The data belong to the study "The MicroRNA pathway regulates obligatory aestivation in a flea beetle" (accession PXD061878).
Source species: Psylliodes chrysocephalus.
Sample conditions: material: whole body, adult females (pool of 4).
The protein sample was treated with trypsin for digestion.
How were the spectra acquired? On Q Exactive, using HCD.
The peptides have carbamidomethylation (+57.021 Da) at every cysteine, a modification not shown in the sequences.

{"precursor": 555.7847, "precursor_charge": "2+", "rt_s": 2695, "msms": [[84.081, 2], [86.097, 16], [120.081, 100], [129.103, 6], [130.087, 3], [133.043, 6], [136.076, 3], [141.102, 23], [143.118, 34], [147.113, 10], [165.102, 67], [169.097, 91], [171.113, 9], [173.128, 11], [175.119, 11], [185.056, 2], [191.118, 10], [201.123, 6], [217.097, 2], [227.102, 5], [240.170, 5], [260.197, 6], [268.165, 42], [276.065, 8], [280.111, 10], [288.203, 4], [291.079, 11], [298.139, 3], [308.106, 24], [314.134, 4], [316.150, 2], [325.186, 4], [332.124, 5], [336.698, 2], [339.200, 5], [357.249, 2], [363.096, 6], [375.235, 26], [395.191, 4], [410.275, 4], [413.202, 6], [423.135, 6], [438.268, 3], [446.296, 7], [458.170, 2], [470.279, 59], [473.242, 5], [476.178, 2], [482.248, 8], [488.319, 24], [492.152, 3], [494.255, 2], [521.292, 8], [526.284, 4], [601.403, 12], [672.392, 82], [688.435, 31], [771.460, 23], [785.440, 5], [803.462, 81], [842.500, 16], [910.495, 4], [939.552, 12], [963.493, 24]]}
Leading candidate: FCDSLISIR
Probability correct: 99%
Other possibilities: none in contention
PTMs: only the fixed ones; Elemental formula: C48H79N13O15S; Explained intensity: 40%; Bond coverage: 8 of 8; From protein: Glycine cleavage system P protein (PSYICH_LOCUS14010, A0A9P0GHQ2); Position in protein: 892-900; Precursor neutral mass: 1109.555 Da; Order not shown by the fragments: none
Ions assigned:
m/z 175.119: y1+
m/z 288.203: y2+
m/z 375.235: y3+
m/z 488.319: y4+
m/z 601.403: y5+
m/z 688.435: y6+
m/z 803.462: y7+
m/z 963.493: y8+
m/z 482.248: y8++
m/z 308.106: b2+
m/z 423.135: b3+
m/z 473.242: y8-H2O++
m/z 492.152: b4-H2O+
m/z 280.111: a2+
m/z 298.139: internal-DSL-H2O
m/z 316.150: internal-DSL
m/z 363.096: internal-CDS
m/z 476.178: internal-CDSL
m/z 86.097: immonium L/I
m/z 120.081: immonium F
m/z 133.043: immonium C(cam)
Looks chimeric with: GLPAVPESVLK [z=2] - y1+ 147.113, b2+ 171.113, y2+ 260.197, b3+ 268.165, b4+ 339.200, b5+ 438.268, y4+ 446.296, y6+ 672.392, y7+ 771.460, y8+ 842.500, y9+ 939.552